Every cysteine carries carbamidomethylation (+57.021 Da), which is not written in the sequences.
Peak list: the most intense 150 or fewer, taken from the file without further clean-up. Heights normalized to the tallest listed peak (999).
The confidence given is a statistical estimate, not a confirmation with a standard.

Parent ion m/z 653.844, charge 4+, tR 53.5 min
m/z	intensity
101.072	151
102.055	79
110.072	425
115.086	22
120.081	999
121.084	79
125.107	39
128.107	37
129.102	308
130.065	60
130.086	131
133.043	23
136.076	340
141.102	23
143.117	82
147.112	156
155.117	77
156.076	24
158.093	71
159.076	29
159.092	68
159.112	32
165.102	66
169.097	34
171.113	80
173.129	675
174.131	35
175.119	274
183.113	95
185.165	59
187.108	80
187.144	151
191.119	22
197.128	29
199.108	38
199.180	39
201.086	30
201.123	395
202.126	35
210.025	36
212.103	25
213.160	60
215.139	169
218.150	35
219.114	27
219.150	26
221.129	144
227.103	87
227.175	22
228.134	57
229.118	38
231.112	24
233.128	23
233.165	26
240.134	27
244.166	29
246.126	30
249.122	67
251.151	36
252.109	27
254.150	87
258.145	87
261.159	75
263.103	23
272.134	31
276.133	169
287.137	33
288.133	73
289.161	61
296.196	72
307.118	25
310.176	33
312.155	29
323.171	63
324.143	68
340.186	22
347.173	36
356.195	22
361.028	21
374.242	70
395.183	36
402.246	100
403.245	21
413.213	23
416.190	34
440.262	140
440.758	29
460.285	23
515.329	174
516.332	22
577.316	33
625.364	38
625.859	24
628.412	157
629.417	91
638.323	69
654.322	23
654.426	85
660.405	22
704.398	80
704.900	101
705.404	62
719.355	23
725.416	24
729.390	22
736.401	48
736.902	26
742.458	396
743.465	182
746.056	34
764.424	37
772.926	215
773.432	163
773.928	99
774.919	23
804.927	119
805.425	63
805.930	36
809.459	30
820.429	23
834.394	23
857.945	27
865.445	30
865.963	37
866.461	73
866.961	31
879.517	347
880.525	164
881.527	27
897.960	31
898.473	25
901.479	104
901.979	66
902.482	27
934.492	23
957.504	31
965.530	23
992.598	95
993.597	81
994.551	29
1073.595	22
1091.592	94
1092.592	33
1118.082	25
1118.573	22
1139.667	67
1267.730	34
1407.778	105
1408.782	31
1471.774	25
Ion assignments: 175.12 = y(1) +R | 289.16 = y(2) +N | 402.25 = y(3) +L | 515.33 = y(4) +I | 628.41 = y(5) +L | 742.46 = y(6) +N | 879.52 = y(7) +H | 440.26 = y(7) 2+ | 992.60 = y(8) +L | 1139.67 = y(9) +F | 1267.73 = y(10) +Q | 1471.77 = y(12) +GM[Oxidation] | 736.40 = y(12) 2+ | 804.93 = y(13) 2+ +H | 897.96 = y(14) 2+ +W | 201.12 = b(2) +LS | 158.09 = y(1)-NH3 | 272.13 = y(2)-NH3 | 1407.78 = y(12)-CH4SO | 704.40 = y(12)-CH4SO 2+ | 772.93 = y(13)-CH4SO 2+ | 865.96 = y(14)-CH4SO 2+ | 183.11 = b(2)-H2O | 296.20 = b(3)-H2O | 729.39 = b(7)-H2O | 173.13 = a(2) | 143.12 = LG-CO internal | 159.08 = GT internal | 171.11 = LG internal | 199.18 = LI-CO internal | 221.13 = TF-CO internal | 227.18 = LI internal | 228.13 = NL internal | 231.11 = TF-H2O internal | 233.17 = FL-CO internal | 240.13 = SLG-H2O internal | 249.12 = TF internal | 251.15 = LH internal | 252.11 = HN internal | 258.15 = SLG internal | 261.16 = FL internal | 276.13 = FQ internal | 324.14 = WH internal | 347.17 = FQA internal | 395.18 = AWH internal | 101.07 = immonium Q | 110.07 = immonium H | 120.08 = immonium F | 159.09 = immonium W | 121.08 = immonium F 13C | 174.13 = a(2) 13C | 202.13 = b(2) 13C | 403.25 = y(3) 13C | 516.33 = y(4) 13C | 629.42 = y(5) 13C | 704.90 = y(12)-CH4SO 2+ 13C | 705.40 = y(12)-CH4SO 2+ 13C2 | 736.90 = y(12) 2+ 13C | 743.47 = y(6) 13C | 773.43 = y(13)-CH4SO 2+ 13C | 773.93 = y(13)-CH4SO 2+ 13C2 | 805.43 = y(13) 2+ 13C | 805.93 = y(13) 2+ 13C2 | 866.46 = y(14)-CH4SO 2+ 13C | 866.96 = y(14)-CH4SO 2+ 13C2 | 880.53 = y(7) 13C | 881.53 = y(7) 13C2 | 993.60 = y(8) 13C | 1408.78 = y(12)-CH4SO 13C
Best match: LSLGTFQAWHGM[Oxidation]QFLHNLILNR
Probability: 0.99
Modified residues: oxidation on M12 | Theoretical neutral mass: 2611.3482 Da | Share of listed intensity explained: 66% | Measured neutral mass: 2611.347 Da

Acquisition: Taxonomy: Homo sapiens. Conditions of this sample: material: ejaculated spermatozoa. The digesting enzyme was trypsin. MS/MS fragmentation: HCD.